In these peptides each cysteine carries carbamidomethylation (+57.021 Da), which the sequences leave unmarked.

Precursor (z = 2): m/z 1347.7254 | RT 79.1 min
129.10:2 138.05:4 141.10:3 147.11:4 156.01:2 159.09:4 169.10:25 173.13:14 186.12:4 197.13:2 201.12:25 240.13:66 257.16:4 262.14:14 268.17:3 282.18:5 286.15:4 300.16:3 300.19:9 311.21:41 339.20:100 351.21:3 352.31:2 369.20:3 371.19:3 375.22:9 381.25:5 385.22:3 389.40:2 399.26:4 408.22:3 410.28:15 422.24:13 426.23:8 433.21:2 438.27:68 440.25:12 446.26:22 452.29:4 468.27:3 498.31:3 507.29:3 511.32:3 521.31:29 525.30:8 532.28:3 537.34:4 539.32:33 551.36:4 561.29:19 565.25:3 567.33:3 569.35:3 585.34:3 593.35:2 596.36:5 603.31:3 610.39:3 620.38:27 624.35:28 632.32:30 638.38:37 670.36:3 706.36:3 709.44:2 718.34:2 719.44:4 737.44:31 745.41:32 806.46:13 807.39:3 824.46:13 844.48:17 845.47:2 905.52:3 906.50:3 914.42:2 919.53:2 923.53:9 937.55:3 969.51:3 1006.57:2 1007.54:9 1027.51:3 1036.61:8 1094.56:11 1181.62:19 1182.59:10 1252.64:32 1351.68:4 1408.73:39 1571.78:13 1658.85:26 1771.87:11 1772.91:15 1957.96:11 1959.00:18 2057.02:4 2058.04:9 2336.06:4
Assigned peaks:
339.20: int VPAA
438.27: int PAAVV
240.13: int PAA
1408.73: y14
638.38: b7
539.32: b6
745.41: y7
1252.64: y12
737.44: b8
632.32: y6
521.31: b6-H2O
624.35: int PAAVVW
620.38: b7-H2O
1658.85: y16
169.10: int PA
201.12: b2
446.26: y4
561.29: y5
1181.62: y11
844.48: y8
262.14: y2
173.13: a2
1571.78: y15
1957.96: y18
1094.56: y10
1007.54: y9
300.19: b3
375.22: y3
923.53: b9
1036.61: b10
381.25: int LVPA
282.18: b3-H2O
719.44: b8-H2O
147.11: y1
159.09: immonium W
610.39: a7
385.22: int VVW
905.52: b9-H2O
141.10: int PA-CO
268.17: int VPA
371.19: int LADA
511.32: a6
498.31: int VVWL
300.16: int LAD
129.10: y1-H2O
197.13: int VP
Best match: SLVPAAVVWLSYGVASSYVLADAIDK (very strong)
PTMs: none; Chemical formula: C126H196N28O37; Precursor mass error: +1.7 ppm; Share of listed intensity explained: 74%; Bonds covered: 21 of 25; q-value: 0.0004; Neutral mass: 2693.436 Da; Order taken from the database: S1-L2, P4-A6, G13-V14

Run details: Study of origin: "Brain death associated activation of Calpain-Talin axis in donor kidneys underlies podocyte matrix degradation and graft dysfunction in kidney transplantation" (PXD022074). The sample derives from Homo sapiens. The study asks whether proteolytic degradation of podocyte cytoskeletal proteins in kidneys donated after brain death relates to post-transplant graft dysfunction. Pooled donor kidney biopsies from suboptimal and good outcome groups were separated by SDS-PAGE, and gel lanes were cut into slices for protein topography and migration analysis (PROTOMAP). Each pool was run in two aliquot lanes. The sample: run type: fraction series; material: kidney cortex biopsy, pooled; fraction: gel slice 21. The peptides result from digestion with trypsin. The mass spectrometer was Q Exactive HF.